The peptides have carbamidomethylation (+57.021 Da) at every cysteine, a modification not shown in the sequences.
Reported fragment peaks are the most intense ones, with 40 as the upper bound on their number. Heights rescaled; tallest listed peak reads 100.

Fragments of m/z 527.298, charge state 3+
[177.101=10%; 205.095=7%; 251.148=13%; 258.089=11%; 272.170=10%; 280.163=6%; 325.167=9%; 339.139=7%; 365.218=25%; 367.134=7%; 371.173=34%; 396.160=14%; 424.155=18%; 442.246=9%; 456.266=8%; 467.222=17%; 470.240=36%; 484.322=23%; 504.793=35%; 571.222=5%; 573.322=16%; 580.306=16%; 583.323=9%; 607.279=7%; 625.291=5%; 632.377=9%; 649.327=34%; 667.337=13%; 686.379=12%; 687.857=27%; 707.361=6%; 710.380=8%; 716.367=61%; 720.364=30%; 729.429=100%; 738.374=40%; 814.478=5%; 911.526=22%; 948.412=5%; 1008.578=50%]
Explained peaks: 632.38: y5+; 729.43: y6+ +P; 365.22: y6++; 251.15: b2+ +HL; 467.22: b4+ +TD; 580.31: b5+ +L; 667.34: b6+ +S; 738.37: b7+ +A; 649.33: b6-H2O+; 325.17: b6-H2O++; 720.36: b7-H2O+; 710.38: a7+; 371.17: int(LPC); 470.24: int(PCLV); 583.32: int(PCLVI)
Peptide: HLTDLSALPCLVIK
Confidence: 0.99
Modified residues: only the fixed ones | Backbone bonds with an ion: 7 of 13 | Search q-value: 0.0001 | Order taken from the database: H1-L2, T3-D4, C10-K14

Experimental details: Digestion protease: trypsin. Measured on Orbitrap Fusion Lumos (HCD).